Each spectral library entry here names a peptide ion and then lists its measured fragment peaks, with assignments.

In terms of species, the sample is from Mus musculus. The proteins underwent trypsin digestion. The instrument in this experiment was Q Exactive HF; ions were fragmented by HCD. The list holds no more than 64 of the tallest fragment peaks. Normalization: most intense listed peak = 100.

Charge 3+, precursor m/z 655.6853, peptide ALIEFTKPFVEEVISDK
120.081	100	imm. F
129.102	94	y(1)-H2O
130.065	5	?
130.086	16	y(1)-NH3
132.079	4	?
136.075	26	?
143.117	4	?
147.112	28	y(1)
155.080	4	?
157.133	60	a(2)
158.092	4	?
159.091	14	?
169.132	6	?
171.112	6	?
173.127	15	?
175.119	28	?
183.148	20	?
185.128	40	b(2)
187.143	14	?
197.128	5	?
199.107	6	?
199.179	12	?
201.123	25	?
211.143	18	?
212.139	4	?
213.086	5	?
215.138	26	?
225.099	4	?
227.102	4	?
227.174	4	?
229.116	5	?
229.154	6	?
230.149	25	?
233.163	12	?
242.147	4	?
243.133	26	?
244.133	4	y(2)-H2O
244.164	6	?
249.122	12	?
261.158	5	?
272.170	4	?
276.131	4	?
277.119	4	?
284.123	5	?
288.202	5	?
298.211	4	b(3)
304.947	6	?
304.986	10	?
324.226	5	?
349.171	19	y(3)
355.232	14	?
358.154	5	?
376.255	5	?
462.259	9	y(4)
514.292	11	?
561.318	7	y(5)
602.278	7	internal PFVEE
603.300	4	?
673.342	4	y(6)-NH3
701.354	5	?
779.345	5	?
880.397	4	?
1065.528	4	y(9)
1162.590	44	y(10)
Confidence in the match: very strong

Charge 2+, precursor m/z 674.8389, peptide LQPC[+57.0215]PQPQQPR
129.102	49	?
129.458	5	?
130.085	5	?
131.118	37	?
133.042	5	imm. C(cam)
147.111	7	?
169.880	5	?
175.117	11	y(1)
184.151	5	?
201.121	7	?
205.097	4	?
208.095	6	?
209.139	14	?
211.142	7	?
212.139	6	?
222.499	17	?
225.122	7	b(2)-NH3
226.115	24	?
228.132	6	?
230.095	35	?
233.092	7	?
237.133	6	?
242.147	27	b(2)
255.143	39	y(2)-NH3
258.090	58	?
261.154	37	?
272.168	10	y(2)
282.177	26	?
299.393	5	?
300.189	10	?
304.965	7	?
312.165	53	?
329.186	7	?
358.194	6	?
359.196	10	?
374.235	8	?
375.241	13	?
386.147	7	internal QPC[+57.0215]
386.277	5	?
425.242	20	?
505.734	5	y(8)^2+
554.263	6	y(9)^2+
625.338	40	y(5)
626.330	7	?
630.337	38	?
657.324	7	?
850.449	100	y(7)
984.873	5	?
1027.211	5	?
1074.566	6	?
1107.530	94	y(9)
1108.513	24	?
1111.570	5	?
Confidence in the match: very strong

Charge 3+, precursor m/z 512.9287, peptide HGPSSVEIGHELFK
120.080	34	imm. F
125.071	4	?
129.102	27	y(1)-H2O
130.064	4	?
130.086	22	y(1)-NH3
132.080	8	?
136.075	10	?
147.112	21	y(1)
155.080	2	?
159.091	100	?
167.092	6	a(2)
169.132	4	?
170.059	12	?
171.076	2	?
175.119	9	?
185.091	27	?
195.088	19	b(2)
196.060	10	?
197.128	8	?
204.134	7	y(3)^2+
213.086	31	?
215.138	6	?
226.117	18	?
256.143	5	?
260.195	4	?
267.108	6	?
283.139	4	b(6)^2+
284.137	9	?
294.179	6	y(2)
301.148	4	?
324.128	11	internal GHE
332.190	4	?
335.148	5	?
362.181	9	?
381.153	2	?
394.206	4	?
399.163	7	?
401.216	4	?
407.263	5	y(3)
411.233	7	?
429.243	91	?
430.181	4	?
437.211	11	internal EIGH
448.190	11	b(5)-H2O
466.203	10	b(5)
491.221	2	?
528.309	6	?
536.302	5	y(4)
547.260	7	b(6)-H2O
565.269	11	b(6)
619.279	11	?
625.364	37	?
654.260	4	?
664.363	5	?
666.316	4	a(7)
673.361	4	y(5)
694.312	16	b(7)
730.387	10	y(6)
738.357	2	?
755.313	3	?
766.343	8	?
811.441	6	?
843.464	6	y(7)
864.415	5	b(9)
Confidence in the match: very strong

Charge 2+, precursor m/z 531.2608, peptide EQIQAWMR
120.080	3	?
126.054	8	?
129.065	28	?
129.102	12	?
130.086	10	?
131.117	3	?
136.075	100	?
147.076	9	?
147.112	16	?
157.096	1	?
158.091	3	y(1)-NH3
159.091	3	imm. W
169.133	1	?
171.075	9	?
174.069	1	?
175.118	17	y(1)
181.060	1	?
181.097	1	?
189.086	7	?
195.076	3	?
196.144	2	?
197.128	6	?
199.070	4	?
200.102	3	?
212.102	6	?
214.154	3	?
217.081	5	?
217.135	1	?
222.252	2	?
223.071	4	?
223.107	6	?
224.138	2	?
240.097	27	b(2)-H2O
241.080	4	b(2)-NH3
242.148	10	?
258.105	13	b(2)
278.152	13	?
289.131	6	y(2)-NH3
292.128	14	?
299.136	5	?
306.157	11	y(2)
308.159	5	?
325.185	4	?
337.163	3	?
353.180	7	b(3)-H2O
386.181	1	internal QAW
391.235	11	?
405.212	6	?
455.191	4	?
475.208	3	y(3)-NH3
492.237	13	y(3)
501.282	3	?
502.267	7	?
519.295	7	?
563.273	31	y(4)
647.320	2	?
673.323	3	?
674.303	12	y(5)-NH3
682.355	14	?
691.331	34	y(5)
769.378	1	?
804.414	26	y(6)
845.420	4	?
915.436	3	?
Confidence in the match: very strong